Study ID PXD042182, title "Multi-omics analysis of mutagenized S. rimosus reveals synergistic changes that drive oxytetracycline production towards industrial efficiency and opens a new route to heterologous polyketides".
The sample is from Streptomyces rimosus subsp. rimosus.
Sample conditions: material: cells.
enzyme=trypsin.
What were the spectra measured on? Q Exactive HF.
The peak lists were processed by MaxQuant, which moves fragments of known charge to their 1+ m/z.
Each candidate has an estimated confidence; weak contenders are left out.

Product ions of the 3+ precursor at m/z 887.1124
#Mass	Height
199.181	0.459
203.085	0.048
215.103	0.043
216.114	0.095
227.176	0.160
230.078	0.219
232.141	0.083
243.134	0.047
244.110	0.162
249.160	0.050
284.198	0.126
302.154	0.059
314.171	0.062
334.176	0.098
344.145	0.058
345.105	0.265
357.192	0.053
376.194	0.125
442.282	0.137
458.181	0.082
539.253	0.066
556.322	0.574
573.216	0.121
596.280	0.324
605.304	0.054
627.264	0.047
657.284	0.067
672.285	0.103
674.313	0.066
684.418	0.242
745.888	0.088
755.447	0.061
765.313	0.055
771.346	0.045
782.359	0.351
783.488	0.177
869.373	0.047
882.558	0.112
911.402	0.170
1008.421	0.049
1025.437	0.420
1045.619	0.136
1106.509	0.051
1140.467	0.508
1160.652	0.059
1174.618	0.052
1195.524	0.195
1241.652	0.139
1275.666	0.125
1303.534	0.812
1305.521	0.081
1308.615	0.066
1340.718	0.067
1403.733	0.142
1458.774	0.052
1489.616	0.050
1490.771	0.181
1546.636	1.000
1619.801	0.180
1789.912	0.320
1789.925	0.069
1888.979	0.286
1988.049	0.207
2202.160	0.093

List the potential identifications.
NDDIDVVVGLESGADDYVVKPVQGR
ID confidence: almost certain
Other contenders: none

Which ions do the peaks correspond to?
232.141: y2 +GR
556.322: y5 +PVQ
684.418: y6 +K
783.488: y7 +V
882.558: y8 +V
1045.619: y9 +Y
1160.652: y10 +D
1275.666: y11 +D
1403.733: y13 +GA
1490.771: y14 +S
745.888: y14^2
1619.801: y15 +E
1789.912: y17 +GL
1888.979: y18 +V
1988.049: y19 +V
2202.160: y21 +DV
230.078: b2 +ND
345.105: b3 +D
573.216: b5 +ID
672.285: b6 +V
314.171: DVV internal
344.145: DDI internal

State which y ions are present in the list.
y2, y5, y6, y7, y8, y9, y10, y11, y13, y14, y15, y17, y18, y19 and y21.

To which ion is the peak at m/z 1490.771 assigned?
The identity of the m/z 1490.771 peak is y14: the last 14 residues (SGADDYVVKPVQGR), charge 1+.

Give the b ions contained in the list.
b2, b3, b5 and b6.